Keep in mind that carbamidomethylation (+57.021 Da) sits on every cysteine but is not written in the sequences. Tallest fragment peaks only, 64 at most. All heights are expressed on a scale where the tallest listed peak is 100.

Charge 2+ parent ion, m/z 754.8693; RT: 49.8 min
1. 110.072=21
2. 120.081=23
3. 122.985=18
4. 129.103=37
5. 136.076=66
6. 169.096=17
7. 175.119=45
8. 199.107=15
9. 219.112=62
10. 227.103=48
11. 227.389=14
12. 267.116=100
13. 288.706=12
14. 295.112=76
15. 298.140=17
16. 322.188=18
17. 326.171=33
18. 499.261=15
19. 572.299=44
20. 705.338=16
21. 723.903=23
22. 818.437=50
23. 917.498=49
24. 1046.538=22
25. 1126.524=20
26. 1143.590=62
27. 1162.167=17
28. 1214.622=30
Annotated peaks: 705.338 -> y6; 818.437 -> y7; 917.498 -> y8; 1046.538 -> y9; 1143.590 -> y10; 572.299 -> y10++; 1214.622 -> y11; 295.112 -> b2; 129.103 -> y1-H2O; 267.116 -> a2; 169.096 -> internal-AP; 199.107 -> internal-PE-CO; 227.103 -> internal-PE; 298.140 -> internal-APE; 326.171 -> internal-PEV; 136.076 -> Imm-Y
Match: YMAPEVLDESLNK - 0.99
Chemical formula: C66H105N15O23S
Share of listed intensity explained: 70%
Cleavages seen: 6 of 12
Protein match: Bone morphogenetic protein receptor type-1A (BMPR1A, P36894)
Organism: Homo sapiens
Neutral mass: 1507.724 Da
Stretches of unproven order: Y1-M2, D8-K13

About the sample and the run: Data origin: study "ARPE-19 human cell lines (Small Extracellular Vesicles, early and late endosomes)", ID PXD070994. The biological source of the sample is Homo sapiens. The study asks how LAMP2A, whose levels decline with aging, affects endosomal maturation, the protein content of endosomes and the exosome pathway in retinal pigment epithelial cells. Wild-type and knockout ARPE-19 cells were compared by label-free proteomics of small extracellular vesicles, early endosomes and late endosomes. The sample: strain: ARPE-19; material: small extracellular vesicles. Protein cleavage by trypsin. MS instrument: Q Exactive HF.